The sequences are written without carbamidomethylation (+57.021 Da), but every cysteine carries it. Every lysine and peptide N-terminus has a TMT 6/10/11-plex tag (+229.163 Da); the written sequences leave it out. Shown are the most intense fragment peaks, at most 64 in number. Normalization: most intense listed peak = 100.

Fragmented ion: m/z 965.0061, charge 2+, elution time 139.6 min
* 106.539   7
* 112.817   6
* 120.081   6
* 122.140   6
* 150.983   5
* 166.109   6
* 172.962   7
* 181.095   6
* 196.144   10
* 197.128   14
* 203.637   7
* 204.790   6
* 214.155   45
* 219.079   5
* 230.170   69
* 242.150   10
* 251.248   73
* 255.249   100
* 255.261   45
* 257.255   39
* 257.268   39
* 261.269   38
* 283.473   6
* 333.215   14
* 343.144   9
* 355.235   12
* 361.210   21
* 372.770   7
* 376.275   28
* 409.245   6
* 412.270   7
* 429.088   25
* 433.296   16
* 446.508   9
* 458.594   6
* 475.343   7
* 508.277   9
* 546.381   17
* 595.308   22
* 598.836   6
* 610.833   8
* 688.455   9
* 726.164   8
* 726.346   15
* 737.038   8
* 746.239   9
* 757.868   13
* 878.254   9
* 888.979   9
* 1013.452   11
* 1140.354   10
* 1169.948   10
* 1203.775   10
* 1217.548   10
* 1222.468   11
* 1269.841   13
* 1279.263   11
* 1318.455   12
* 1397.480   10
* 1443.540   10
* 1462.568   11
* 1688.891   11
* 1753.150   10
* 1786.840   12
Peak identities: y1 +K (376.275) | y2 +V (475.343) | y4 +NV (688.455) | b1 +M (361.210) | b2 +F (508.277) | b3 +S (595.308) | b4 +M (726.346) | b7 +TGE (1013.452) | a1 (333.215) | imm(F) (120.081) | tag ion (230.170)
Proposed peptide: MFSMTGEPMNVVK (0.90)
Modifications: only the fixed ones
Theoretical neutral mass: 1927.9975 Da
Share of listed intensity explained: 21%
Protein: Microsomal triglyceride transfer protein (A0A3Q2CVG4)
Location: 720-732
Species: Cyprinodon variegatus
Order not fixed by the main ion series: T5-E7, P8-M9, N10-V11

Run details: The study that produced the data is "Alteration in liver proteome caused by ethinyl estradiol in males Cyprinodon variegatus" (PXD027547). Species sampled: Cyprinodon variegatus. Sample conditions: run type: fraction series; material: liver; sex: male; TMT mix: 5 ethinyl estradiol 100 ng/L pools and 5 solvent control (DMSO) pools; time: 7 days exposure. The protease used was trypsin. Recorded on LTQ Orbitrap Elite.